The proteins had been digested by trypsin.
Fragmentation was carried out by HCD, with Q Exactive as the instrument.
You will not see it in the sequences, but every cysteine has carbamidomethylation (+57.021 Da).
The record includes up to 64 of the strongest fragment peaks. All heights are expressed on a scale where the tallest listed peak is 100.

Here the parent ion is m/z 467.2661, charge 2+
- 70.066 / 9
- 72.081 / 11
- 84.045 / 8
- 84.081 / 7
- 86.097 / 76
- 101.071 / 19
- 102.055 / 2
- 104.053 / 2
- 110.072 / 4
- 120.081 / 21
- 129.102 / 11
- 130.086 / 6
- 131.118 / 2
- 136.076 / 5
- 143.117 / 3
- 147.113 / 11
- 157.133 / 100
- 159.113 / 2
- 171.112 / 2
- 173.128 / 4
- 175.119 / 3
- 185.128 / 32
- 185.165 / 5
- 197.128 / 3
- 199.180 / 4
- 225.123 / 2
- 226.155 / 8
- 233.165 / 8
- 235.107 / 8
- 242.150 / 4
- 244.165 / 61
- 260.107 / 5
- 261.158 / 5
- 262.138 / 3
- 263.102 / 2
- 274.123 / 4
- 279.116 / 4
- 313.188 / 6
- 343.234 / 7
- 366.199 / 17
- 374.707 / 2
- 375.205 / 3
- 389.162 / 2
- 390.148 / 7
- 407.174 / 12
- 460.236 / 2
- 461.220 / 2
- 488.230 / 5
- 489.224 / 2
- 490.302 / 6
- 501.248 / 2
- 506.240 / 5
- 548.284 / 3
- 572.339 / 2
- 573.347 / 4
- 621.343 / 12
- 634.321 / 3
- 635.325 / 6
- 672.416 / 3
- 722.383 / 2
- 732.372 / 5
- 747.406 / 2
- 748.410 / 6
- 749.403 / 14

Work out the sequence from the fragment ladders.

Precursor at m/z 467.2661 and 2+, hence neutral mass 932.518 Da.

y series, reading in from the C-terminus, initial value water plus a proton (19.018):
y1 147.113: +128.095 = K
y2 244.165: +97.052 = P
y3 343.234: +99.069 = V
y4 490.302: +147.068 = F
y5 621.343: +131.041 = M
y6 749.403: +128.060 = Q
From the last y ion to the whole peptide (MH+): 184.12 = maybe A + L/I; order not shown

b-ion series, N-terminus onward, starting at 1.007 (a proton):
b2 185.128: +184.121 = maybe A + L/I; order not shown
b3 313.188: +128.060 = Q

These steps get as far as [gap 184.121]QMFVPK, leaving the gaps open.

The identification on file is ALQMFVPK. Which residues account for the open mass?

AL accounts for the 184.121 gap (calc. 184.121).
Whole peptide: calculated 932.515 Da, measured 932.518.

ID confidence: almost certain, 99%
Fragment ions: 70.066: imm P | 72.081: imm V | 84.045: imm Q-NH3 | 84.081: imm K-NH3 | 86.097: imm L/I | 101.071: imm Q | 104.053: imm M | 120.081: imm F | 129.102: y1-H2O+ | 130.086: y1-NH3+ | 147.113: y1+ | 157.133: a2+ | 185.128: b2+ | 197.128: internal VP | 226.155: y2-H2O+ | 242.150: internal LQ | 244.165: y2+ | 260.107: internal QM | 279.116: internal MF | 313.188: b3+ | 343.234: y3+ | 375.205: y6++ | 407.174: internal QMF | 490.302: y4+ | 506.240: internal QMFV | 621.343: y5+ | 732.372: y6-NH3+ | 749.403: y6+